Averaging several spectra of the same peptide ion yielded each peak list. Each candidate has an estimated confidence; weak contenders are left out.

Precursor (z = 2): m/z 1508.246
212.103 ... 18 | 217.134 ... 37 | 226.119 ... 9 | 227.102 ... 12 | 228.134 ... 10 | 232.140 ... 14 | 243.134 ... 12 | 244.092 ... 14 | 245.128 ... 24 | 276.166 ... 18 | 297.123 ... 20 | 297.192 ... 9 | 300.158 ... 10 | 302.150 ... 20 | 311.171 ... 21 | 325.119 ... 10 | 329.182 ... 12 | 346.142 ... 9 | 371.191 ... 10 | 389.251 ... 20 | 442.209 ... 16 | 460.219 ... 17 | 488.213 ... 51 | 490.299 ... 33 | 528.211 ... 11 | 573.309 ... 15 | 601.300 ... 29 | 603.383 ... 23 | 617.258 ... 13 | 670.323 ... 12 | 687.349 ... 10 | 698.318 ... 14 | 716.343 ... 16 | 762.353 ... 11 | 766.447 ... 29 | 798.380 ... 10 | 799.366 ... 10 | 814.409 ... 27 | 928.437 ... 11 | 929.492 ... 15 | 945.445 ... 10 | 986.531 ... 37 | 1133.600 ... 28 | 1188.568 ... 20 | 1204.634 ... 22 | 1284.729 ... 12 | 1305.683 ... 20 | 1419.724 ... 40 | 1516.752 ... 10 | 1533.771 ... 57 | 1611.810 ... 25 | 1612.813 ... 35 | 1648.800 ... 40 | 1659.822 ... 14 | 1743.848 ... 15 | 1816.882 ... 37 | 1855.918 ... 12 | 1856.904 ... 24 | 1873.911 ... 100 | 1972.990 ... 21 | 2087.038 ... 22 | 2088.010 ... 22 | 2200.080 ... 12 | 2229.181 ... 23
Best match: ITNPFGGELNVGPAN[Deamidated]NNTAFGYYLTLTR (prob. 0.95)
Monoisotopic mass: 3014.4774 Da
Share of listed intensity explained: 69%
Bonds covered: 19 of 27
Stretches of unproven order: I1-N3, P4-F5, L9-N10, P13-A14, G21-Y22, T27-R28
Labelled peaks: y17 = 1873.911, y13 = 1533.771, internal PFGGE = 488.213, y12 = 1419.724, y14 = 1648.800, y8 = 986.531, y16 = 1816.882, internal PF-CO = 217.134, y4 = 490.299, internal PFGGEL = 601.300, y6 = 766.447, y9 = 1133.600, internal PF = 245.128, y17-NH3 = 1856.904, y5 = 603.383, y10 = 1204.634, y18 = 1972.990, b3-H2O = 311.171, internal PFG = 302.150, y11 = 1305.683, y3 = 389.251, y2 = 276.166, internal NP = 212.103, internal TNPF = 460.219, b5 = 573.309, internal GGE = 244.092, b3 = 329.182, y20 = 2200.080, b7-NH3 = 670.323, y17-H2O = 1855.918, internal EL = 243.134, internal LN = 228.134, b8-NH3 = 799.366, b8-H2O = 798.380, b7 = 687.349, y13-NH3 = 1516.752, internal GEL = 300.158, internal GPA = 226.119

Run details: The sample derives from Escherichia coli. The peptide ions were fragmented by HCD.